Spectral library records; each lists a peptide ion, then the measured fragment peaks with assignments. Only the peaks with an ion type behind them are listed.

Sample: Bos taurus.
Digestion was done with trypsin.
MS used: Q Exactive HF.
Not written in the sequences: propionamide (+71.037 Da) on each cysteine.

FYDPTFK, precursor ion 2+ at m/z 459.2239
70.066 30 imm(P)
74.060 5 imm(T)
84.081 9 imm(K-NH3)
120.081 100 imm(F)
129.102 13 y1-H2O
130.086 7 y1-NH3
136.076 49 imm(Y)
147.113 13 y1
279.099 2 internal YD
283.144 39 a2
294.181 11 y2
311.138 5 b2
395.229 4 y3
426.167 3 b3
474.272 4 y4-H2O
492.281 37 y4
607.303 10 y5
770.372 4 y6
Estimated probability: 0.99